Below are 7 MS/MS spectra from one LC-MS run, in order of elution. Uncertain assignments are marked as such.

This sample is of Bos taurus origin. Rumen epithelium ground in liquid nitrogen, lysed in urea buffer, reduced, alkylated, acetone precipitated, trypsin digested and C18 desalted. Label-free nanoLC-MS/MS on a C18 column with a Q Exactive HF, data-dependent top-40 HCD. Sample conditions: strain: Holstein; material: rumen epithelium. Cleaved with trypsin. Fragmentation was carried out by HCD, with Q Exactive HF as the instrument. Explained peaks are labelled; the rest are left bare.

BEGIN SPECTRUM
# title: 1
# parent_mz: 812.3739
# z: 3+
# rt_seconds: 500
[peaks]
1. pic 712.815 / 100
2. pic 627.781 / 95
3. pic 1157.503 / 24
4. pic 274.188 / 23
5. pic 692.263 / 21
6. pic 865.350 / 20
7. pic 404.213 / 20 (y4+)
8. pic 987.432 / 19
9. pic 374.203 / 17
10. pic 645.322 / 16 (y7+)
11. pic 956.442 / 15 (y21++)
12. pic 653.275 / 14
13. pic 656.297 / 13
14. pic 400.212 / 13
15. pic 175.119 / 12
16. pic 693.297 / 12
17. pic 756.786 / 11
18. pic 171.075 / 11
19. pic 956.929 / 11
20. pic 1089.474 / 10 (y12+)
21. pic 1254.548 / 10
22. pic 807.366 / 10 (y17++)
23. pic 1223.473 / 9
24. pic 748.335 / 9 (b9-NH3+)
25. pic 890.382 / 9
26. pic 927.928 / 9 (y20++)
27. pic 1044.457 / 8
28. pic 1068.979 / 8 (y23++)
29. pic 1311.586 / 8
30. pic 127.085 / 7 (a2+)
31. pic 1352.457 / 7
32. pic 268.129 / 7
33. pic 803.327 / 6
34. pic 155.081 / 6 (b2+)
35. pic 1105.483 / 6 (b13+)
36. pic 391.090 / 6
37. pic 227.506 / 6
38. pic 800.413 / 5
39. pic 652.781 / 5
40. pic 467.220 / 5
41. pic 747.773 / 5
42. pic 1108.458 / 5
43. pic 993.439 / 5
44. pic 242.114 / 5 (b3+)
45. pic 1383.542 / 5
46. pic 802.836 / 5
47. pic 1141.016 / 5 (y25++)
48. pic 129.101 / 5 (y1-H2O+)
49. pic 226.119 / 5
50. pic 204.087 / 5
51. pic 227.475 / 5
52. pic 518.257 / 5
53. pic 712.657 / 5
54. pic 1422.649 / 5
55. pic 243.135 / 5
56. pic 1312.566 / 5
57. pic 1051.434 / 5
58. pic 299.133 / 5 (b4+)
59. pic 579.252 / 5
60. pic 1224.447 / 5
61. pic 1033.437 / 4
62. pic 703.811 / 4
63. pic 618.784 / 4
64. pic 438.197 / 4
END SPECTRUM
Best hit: GPSGPQGPSGP(ox)P(ox)GP(ox)KGNSGEP(ox)GAP(ox)GSK (very low)

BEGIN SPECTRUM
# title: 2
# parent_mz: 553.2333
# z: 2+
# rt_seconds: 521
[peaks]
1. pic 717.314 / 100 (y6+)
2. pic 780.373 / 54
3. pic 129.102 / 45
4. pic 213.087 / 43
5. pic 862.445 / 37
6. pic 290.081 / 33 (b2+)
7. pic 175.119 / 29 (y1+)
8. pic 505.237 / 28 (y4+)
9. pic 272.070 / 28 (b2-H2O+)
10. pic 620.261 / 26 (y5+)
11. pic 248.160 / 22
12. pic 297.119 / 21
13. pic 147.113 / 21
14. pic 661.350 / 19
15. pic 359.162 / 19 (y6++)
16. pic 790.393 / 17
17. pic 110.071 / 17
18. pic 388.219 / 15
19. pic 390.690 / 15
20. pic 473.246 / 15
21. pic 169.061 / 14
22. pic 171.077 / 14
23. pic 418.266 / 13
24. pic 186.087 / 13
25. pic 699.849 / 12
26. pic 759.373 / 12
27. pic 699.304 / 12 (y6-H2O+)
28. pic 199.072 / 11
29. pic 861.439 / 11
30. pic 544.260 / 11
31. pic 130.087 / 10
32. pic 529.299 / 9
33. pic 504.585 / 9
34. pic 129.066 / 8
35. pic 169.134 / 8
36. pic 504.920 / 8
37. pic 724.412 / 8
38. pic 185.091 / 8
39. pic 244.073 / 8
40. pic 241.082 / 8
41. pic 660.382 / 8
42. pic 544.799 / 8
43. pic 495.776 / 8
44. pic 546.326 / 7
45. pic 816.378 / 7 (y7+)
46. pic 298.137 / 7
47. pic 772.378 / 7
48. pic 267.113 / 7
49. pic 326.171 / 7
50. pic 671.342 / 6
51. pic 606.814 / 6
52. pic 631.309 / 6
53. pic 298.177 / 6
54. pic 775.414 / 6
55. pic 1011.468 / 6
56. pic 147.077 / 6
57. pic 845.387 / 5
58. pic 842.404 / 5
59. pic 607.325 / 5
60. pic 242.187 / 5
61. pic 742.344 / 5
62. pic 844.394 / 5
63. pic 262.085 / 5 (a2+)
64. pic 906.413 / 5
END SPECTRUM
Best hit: EC(cam)VPN(deam)SNER (very high)
Mass error: +1.3 ppm | Backbone bonds with an ion: 5 of 8 | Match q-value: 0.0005

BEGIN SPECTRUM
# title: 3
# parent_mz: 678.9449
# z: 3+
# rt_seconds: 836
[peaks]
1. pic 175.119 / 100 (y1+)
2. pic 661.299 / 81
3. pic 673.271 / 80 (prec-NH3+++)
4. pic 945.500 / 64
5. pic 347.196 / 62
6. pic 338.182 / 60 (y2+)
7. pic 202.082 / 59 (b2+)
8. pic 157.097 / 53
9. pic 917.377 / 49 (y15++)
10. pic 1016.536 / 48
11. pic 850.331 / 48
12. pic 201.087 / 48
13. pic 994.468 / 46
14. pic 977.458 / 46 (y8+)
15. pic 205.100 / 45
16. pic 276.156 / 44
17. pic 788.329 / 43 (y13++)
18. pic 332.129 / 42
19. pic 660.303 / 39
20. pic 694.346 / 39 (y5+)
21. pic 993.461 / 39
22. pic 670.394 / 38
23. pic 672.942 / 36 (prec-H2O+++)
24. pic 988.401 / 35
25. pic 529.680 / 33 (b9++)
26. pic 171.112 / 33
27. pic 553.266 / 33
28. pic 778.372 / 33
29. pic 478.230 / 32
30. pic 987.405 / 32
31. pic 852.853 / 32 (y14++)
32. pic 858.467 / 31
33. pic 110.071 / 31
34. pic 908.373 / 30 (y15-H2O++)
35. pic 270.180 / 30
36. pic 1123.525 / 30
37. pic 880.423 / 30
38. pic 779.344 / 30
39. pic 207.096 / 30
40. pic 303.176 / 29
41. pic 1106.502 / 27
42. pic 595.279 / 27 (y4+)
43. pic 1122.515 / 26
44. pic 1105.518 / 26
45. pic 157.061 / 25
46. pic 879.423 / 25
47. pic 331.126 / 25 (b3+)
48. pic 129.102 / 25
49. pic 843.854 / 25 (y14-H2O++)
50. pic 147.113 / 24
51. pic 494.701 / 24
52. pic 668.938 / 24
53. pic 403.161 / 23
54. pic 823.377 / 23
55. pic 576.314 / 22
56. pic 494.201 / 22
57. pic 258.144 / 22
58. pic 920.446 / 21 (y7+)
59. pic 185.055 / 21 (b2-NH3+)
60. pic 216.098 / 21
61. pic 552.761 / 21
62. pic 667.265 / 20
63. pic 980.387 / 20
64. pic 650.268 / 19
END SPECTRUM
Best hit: SNEESSEEKGPEVQEYR with a calcium ion in place of two protons (+37.947 Da); the site is not settled (high)

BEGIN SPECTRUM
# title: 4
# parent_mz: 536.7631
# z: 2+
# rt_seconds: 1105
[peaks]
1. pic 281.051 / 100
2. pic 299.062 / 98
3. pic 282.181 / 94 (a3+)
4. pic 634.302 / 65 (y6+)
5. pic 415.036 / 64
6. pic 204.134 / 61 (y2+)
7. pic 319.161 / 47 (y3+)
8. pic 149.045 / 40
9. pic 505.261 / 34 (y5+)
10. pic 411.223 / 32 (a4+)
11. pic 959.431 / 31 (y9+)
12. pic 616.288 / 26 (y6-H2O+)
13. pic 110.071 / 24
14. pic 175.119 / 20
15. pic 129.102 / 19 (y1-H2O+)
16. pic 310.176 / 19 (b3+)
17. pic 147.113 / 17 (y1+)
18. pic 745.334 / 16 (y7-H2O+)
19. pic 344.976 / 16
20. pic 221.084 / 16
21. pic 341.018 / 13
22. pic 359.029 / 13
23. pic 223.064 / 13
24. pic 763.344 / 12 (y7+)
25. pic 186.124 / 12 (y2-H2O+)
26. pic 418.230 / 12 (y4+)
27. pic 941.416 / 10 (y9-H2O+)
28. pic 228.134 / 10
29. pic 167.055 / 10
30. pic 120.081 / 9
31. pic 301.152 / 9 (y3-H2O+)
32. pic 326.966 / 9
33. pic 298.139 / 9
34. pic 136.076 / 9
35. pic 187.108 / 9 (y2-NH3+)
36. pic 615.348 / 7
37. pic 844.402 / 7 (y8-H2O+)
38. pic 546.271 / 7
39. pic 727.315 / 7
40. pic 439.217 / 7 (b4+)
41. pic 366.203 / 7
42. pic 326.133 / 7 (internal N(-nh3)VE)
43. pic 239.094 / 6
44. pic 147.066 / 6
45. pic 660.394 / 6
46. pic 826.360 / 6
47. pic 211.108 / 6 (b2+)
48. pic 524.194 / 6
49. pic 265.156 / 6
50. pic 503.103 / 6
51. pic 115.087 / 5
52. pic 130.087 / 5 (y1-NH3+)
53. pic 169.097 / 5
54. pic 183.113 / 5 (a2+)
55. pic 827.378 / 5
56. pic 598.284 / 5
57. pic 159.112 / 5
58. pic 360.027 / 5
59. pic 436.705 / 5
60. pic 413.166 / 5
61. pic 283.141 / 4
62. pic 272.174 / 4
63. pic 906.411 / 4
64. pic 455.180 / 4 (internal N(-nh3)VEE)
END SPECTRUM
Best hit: IN(-nh3)VEESVDGK (low)

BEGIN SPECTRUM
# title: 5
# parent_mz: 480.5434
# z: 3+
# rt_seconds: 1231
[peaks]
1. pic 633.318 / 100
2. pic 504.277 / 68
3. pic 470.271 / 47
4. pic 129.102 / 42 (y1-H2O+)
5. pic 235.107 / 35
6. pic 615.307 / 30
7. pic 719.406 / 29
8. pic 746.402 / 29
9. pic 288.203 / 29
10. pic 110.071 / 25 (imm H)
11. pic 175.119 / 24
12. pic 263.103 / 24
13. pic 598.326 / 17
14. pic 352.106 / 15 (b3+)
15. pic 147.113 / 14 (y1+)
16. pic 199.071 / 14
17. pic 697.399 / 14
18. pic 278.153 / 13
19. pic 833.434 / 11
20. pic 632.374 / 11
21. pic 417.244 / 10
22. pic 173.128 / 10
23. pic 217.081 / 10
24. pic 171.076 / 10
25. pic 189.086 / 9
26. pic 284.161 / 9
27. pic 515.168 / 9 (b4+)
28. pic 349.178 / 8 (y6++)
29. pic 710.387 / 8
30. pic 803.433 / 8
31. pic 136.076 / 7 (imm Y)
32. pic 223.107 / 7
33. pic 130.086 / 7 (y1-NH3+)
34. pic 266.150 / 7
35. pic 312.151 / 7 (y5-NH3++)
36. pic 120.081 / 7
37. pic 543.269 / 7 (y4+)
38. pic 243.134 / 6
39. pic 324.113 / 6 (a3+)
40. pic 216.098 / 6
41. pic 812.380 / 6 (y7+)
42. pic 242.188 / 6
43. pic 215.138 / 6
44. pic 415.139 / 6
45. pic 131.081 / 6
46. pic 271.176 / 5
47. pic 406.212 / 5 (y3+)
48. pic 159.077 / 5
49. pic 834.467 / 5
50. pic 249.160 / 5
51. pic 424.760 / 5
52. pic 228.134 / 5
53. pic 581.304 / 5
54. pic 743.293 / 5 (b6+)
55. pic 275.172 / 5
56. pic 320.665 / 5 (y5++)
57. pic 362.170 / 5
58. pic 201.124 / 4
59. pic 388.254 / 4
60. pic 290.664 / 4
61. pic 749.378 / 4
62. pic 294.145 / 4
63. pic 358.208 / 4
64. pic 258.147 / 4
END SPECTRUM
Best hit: C(pyrocam)AHYIDGPHC(cam)VK (low)

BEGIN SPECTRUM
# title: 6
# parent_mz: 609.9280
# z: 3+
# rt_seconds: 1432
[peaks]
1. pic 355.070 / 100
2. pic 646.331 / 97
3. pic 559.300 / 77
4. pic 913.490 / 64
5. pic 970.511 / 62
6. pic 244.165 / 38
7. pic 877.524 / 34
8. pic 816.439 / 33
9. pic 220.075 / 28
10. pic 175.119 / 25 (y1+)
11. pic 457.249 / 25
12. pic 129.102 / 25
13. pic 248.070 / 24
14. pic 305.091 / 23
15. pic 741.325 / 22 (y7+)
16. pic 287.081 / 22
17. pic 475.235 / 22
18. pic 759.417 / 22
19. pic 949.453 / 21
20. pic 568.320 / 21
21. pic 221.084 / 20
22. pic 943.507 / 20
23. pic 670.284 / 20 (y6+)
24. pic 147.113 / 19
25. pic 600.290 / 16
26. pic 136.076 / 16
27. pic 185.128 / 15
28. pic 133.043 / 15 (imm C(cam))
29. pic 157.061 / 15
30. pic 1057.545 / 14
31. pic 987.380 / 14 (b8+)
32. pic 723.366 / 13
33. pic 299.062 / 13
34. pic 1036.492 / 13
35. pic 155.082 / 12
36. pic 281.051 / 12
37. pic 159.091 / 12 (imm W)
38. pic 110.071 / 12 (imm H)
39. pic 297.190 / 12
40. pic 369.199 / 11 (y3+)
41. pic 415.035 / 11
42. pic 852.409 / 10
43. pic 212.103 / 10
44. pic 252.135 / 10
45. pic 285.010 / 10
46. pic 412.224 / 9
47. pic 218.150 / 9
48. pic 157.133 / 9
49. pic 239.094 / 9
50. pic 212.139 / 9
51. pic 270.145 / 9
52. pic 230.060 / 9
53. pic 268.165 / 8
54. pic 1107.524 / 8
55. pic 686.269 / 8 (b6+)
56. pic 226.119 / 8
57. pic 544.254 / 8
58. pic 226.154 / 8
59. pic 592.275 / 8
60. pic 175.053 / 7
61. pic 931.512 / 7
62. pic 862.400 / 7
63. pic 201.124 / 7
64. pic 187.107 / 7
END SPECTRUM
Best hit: LGHSC(cam)MWDVAGEDGHR isolated at M+1 (high)
Backbone bonds with an ion: 6 of 15 | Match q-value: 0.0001

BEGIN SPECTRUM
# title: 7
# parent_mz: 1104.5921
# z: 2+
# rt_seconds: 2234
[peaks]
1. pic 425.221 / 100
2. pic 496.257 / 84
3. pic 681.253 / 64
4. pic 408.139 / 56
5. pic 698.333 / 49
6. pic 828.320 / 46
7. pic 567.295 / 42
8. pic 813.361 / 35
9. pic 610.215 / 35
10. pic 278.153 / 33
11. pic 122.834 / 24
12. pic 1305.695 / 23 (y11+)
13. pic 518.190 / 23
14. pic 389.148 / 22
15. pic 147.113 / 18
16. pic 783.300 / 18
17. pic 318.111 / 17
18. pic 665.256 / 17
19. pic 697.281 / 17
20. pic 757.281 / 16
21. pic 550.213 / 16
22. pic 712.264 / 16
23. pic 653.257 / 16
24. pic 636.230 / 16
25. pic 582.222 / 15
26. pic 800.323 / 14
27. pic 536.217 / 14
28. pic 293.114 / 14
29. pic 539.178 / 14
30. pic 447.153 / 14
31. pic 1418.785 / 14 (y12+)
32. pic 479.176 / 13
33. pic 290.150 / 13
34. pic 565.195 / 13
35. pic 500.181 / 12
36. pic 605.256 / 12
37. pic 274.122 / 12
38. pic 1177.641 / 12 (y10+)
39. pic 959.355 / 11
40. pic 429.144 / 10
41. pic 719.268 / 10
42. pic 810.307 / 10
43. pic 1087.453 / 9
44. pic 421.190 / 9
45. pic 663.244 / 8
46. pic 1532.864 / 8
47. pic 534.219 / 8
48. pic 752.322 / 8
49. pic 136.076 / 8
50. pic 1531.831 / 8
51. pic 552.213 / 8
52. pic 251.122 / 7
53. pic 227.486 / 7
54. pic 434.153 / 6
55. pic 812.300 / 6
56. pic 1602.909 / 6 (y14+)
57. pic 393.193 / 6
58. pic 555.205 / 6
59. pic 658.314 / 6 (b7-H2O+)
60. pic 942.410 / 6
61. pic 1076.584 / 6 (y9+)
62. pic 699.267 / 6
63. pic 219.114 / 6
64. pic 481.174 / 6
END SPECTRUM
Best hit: EVTSSTALIQTSKTEITELR isolated at M+1 (moderate)